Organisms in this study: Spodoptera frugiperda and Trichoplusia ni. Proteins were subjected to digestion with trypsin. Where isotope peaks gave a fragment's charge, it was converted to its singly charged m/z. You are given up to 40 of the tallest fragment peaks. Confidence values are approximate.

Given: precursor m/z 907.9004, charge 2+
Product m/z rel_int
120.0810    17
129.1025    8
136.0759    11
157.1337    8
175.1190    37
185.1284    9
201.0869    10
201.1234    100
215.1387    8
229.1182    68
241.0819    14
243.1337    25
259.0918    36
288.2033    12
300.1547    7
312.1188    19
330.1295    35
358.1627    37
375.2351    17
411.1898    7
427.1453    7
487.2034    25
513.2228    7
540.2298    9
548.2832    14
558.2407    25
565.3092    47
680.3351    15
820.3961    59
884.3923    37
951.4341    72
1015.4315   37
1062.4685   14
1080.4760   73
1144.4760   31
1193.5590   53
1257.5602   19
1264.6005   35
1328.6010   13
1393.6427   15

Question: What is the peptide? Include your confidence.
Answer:
1) DLEEALEMGM[+15.9949]DW[+3.9949]SLR: 90%

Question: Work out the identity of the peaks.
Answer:
ion	m/z
y1	175.1190
y2	288.2033
y3	375.2351
y4	565.3092
y5	680.3351
y7	884.3923
y8	1015.4315
y9	1144.4760
y10	1257.5602
y11	1328.6010
b2	229.1182
b3	358.1627
b4	487.2034
b5	558.2407
y4-NH3	548.2832
y7-CH4SO	820.3961
y8-CH4SO	951.4341
y9-CH4SO	1080.4760
y10-CH4SO	1193.5590
y11-CH4SO	1264.6005
y12-CH4SO	1393.6427
b5-H2O	540.2298
a2	201.1234
internal AL-CO	157.1337
internal AL	185.1284
internal EA	201.0869
internal LE-CO	215.1387
internal EE-H2O	241.0819
internal LE	243.1337
internal EE	259.0918
internal EEA-H2O	312.1188
internal EEA	330.1295

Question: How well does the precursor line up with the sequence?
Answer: A theoretical m/z of 907.9004 puts the error at 0.0 ppm.